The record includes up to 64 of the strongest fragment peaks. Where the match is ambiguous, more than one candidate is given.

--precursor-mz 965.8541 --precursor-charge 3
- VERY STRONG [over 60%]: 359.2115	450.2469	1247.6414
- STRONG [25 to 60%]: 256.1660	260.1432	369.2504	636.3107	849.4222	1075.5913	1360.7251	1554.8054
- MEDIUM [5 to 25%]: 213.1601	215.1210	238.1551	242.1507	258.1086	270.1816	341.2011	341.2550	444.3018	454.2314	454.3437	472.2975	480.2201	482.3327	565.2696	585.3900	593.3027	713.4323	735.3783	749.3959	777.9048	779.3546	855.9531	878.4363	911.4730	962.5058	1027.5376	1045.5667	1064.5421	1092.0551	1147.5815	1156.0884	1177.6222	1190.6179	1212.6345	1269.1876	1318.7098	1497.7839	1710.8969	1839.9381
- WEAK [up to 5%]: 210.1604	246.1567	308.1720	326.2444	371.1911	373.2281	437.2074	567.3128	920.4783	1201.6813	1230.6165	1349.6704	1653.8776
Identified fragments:
ion	m/z
internal VI	213.1601
internal LQ	242.1507
y2	246.1567
internal QE	258.1086
b2	260.1432
internal GHL	308.1720
internal VIL	326.2444
b3-H2O	341.2011
internal KVI	341.2550
b3	359.2115
internal LQE	371.1911
a4	444.3018
y4	450.2469
b4	472.2975
y5	565.2696
y6	636.3107
b6	713.4323
y7	735.3783
y14(2+)	749.3959
y15(2+)	777.9048
y8	849.4222
y17(2+)	855.9531
y18-H2O(2+)	911.4730
y18(2+)	920.4783
y9	962.5058
y20(2+)	1027.5376
y10	1075.5913
y21(2+)	1092.0551
y22-NH3(2+)	1147.5815
y22(2+)	1156.0884
y11	1190.6179
y23(2+)	1212.6345
y12-NH3	1230.6165
y12	1247.6414
y25(2+)	1318.7098
y13	1360.7251
y14	1497.7839
y15	1554.8054
y16	1653.8776
y17	1710.8969
y18	1839.9381
Top hit: MKVILQETLEGVGHLGDLINVADGFAR
Estimated confidence: 99%
Mods: none | Elemental formula: C128H211N35O39S | Theoretical neutral mass: 2894.5324 Da | Precursor error: +2.8 ppm | Explained intensity: 80% | Bonds covered: 22 of 26 | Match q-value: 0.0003 | Observed mass: 2894.540 Da | Order not fixed by the main ion series: M1-K2, T8-L9, G24-F25, A26-R27

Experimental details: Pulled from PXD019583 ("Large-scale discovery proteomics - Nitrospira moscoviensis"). Sample species: Nitrospira moscoviensis. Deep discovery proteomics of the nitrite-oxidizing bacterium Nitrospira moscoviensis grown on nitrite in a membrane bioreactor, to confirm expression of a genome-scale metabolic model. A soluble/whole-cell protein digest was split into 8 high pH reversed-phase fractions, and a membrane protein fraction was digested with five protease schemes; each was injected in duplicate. Proteolysis: trypsin. The instrument in this experiment was Q Exactive.